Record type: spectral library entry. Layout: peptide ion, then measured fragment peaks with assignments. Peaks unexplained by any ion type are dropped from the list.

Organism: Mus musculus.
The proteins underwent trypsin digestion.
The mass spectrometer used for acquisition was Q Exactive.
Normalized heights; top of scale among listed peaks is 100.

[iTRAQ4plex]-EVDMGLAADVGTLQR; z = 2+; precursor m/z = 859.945
145.1080;24 <intact tag>
158.0930;5 <y1-NH3>
175.1190;38 <y1>
242.1500;7 <internal-LQ>
246.1560;32 <a1>
258.1080;5 <internal-AAD>
274.1520;60 <b1>
286.1510;13 <y2-NH3>
303.1770;6 <y2>
345.2260;7 <a2>
373.2200;21 <b2>
399.2340;5 <y3-NH3>
416.2610;5 <y3>
488.2480;100 <b3>
574.3310;13 <y5>
619.2870;14 <b4>
656.3730;5 <y6-NH3>
673.3990;79 <y6>
676.3090;41 <b5>
761.3980;6 <a6>
788.4260;9 <y7>
789.3930;14 <b6>
930.5010;23 <y9>
1043.5850;9 <y10>
1046.4960;7 <b9>
1100.6060;27 <y11>
1231.6460;28 <y12>
1346.6740;11 <y13>
1445.7400;10 <y14>
Match confidence: high

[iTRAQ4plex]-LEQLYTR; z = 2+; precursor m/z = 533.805
136.0760;48 <imm Y>
145.1080;100 <intact tag>
158.0920;19 <y1-NH3>
175.1190;87 <y1>
230.1980;19 <a1>
258.1930;37 <b1>
259.1380;12 <y2-NH3>
371.1920;15 <internal-EQL>
387.2360;12 <b2>
439.2300;14 <y3>
515.2950;39 <b3>
552.3150;15 <y4>
628.3800;25 <b4>
680.3730;36 <y5>
Match confidence: high

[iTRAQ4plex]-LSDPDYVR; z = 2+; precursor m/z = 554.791
136.0760;8 <imm Y>
145.1080;19 <intact tag>
158.0920;4 <y1-NH3>
175.1190;32 <y1>
213.0870;4 <internal-DP>
230.1980;5 <a1>
257.1610;3 <y2-NH3>
258.1930;6 <b1>
345.2250;14 <b2>
376.1500;8 <internal-PDY>
420.2250;4 <y3-NH3>
437.2500;38 <y3>
442.2420;3 <b3-H2O>
460.2520;44 <b3>
475.2180;3 <internal-PDYV>
632.3030;6 <y5-NH3>
649.3300;100 <y5>
672.3330;13 <b5>
835.3940;3 <b6>
851.3910;12 <y7>
Match confidence: high

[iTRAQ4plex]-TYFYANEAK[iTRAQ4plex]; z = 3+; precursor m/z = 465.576
102.0550;7 <imm E>
120.0810;23 <imm F>
136.0760;67 <imm Y>
145.1080;25 <intact tag>
218.1620;6 <a1>
246.1570;14 <b1>
291.2150;100 <y1>
362.2520;42 <y2>
409.2200;29 <b2>
473.2850;12 <y3-H2O>
491.2950;9 <y3>
528.2940;37 <a3>
556.2890;59 <b3>
588.3110;11 <y4-NH3>
605.3400;9 <y4>
659.3480;7 <y5-NH3>
691.3590;12 <a4>
719.3530;16 <b4>
790.3900;5 <b5>
Match confidence: high